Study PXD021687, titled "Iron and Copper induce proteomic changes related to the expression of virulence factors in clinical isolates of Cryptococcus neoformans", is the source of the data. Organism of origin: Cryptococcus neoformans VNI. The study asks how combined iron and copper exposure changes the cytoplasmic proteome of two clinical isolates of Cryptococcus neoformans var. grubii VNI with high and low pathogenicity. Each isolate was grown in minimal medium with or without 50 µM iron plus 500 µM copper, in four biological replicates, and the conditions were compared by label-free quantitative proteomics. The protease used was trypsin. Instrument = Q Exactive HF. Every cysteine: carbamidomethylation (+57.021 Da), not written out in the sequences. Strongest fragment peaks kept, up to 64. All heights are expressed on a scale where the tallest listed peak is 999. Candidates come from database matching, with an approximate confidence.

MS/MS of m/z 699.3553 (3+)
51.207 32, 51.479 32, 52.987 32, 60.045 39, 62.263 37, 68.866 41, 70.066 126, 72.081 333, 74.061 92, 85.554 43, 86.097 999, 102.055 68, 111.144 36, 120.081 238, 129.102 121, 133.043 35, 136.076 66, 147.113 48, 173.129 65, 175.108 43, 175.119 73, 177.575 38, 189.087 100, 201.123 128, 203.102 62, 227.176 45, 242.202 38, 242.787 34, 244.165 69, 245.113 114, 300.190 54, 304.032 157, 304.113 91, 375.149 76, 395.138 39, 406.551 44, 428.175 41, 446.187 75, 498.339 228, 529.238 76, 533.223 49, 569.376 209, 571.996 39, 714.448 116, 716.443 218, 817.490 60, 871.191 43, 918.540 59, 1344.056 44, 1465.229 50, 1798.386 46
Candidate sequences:
1. STDAASMLCAGITTFAPLIR (confidence 99%)
Chemical formula: C90H150N24O29S2
Calculated mass: 2095.0442 Da
Source protein: alcohol dehydrogenase (NADP(+)) (CNAG_02903, J9VHW0)
Position in protein: 154-173
Protein's organism: Cryptococcus neoformans
Observed mass: 2095.044 Da
Order taken from the database: S1-T2, M7-I12, P17-I19
Peak assignments:
51.207 32 <?>, 51.479 32 <?>, 52.987 32 <?>, 60.045 39 <a1>, 62.263 37 <?>, 68.866 41 <?>, 70.066 126 <imm. P>, 72.081 333 <?>, 74.061 92 <imm. T>, 85.554 43 <?>, 86.097 999 <imm. L/I>, 102.055 68 <?>, 111.144 36 <?>, 120.081 238 <imm. F>, 129.102 121 <?>, 133.043 35 <imm. C(cam)>, 136.076 66 <?>, 147.113 48 <?>, 173.129 65 <?>, 175.108 43 <int. TT-CO>, 175.119 73 <y1>, 177.575 38 <?>, 189.087 100 <b2>, 201.123 128 <?>, 203.102 62 <int. TT>, 227.176 45 <int. LI>, 242.202 38 <?>, 242.787 34 <?>, 244.165 69 <?>, 245.113 114 <?>, 300.190 54 <?>, 304.032 157 <?>, 304.113 91 <b3>, 375.149 76 <b4>, 395.138 39 <?>, 406.551 44 <?>, 428.175 41 <b5-H2O>, 446.187 75 <b5>, 498.339 228 <y4>, 529.238 76 <?>, 533.223 49 <b6>, 569.376 209 <y5>, 571.996 39 <?>, 714.448 116 <?>, 716.443 218 <y6>, 817.490 60 <y7>, 871.191 43 <?>, 918.540 59 <y8>, 1344.056 44 <?>, 1465.229 50 <?>, 1798.386 46 <?>